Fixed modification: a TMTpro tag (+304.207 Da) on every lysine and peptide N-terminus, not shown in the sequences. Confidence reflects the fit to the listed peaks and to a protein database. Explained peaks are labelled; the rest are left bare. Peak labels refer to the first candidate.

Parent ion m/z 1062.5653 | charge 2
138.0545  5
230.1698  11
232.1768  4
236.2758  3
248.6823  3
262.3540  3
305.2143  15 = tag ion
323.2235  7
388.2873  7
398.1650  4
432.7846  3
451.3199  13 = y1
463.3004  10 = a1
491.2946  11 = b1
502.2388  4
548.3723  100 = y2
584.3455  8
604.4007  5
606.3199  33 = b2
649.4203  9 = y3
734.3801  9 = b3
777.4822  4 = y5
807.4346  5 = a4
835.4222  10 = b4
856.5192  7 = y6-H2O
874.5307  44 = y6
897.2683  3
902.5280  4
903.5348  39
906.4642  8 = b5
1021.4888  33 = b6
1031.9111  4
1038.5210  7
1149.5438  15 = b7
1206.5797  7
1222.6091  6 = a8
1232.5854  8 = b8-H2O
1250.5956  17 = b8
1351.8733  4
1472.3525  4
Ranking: {"WDQTADQTPGATPK": 0.99}
PTMs: only the fixed ones; Formula: C81[13C]14H148N20[15N]4O30; Calculated mass: 2123.1144 Da; Mass error: +0.8 ppm; Intensity explained: 72%; Cleavages seen: 12 of 13; Protein match: Splicing factor 3B subunit 1 (Sf3b1, Q99NB9); Position in protein: 200-213; Measured neutral mass: 2123.116 Da

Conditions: Species sampled: Mus musculus. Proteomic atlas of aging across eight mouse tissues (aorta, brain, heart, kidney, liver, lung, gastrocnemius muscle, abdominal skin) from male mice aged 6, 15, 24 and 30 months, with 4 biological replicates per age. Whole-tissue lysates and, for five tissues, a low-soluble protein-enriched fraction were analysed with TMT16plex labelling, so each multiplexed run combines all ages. Conditions of this sample: strain: C57BL/6J; genotype: wild type; mixed in run: ages 6, 15, 24 and 30 months. Protease used: trypsin. Measurements were performed with Orbitrap Fusion Lumos as the instrument.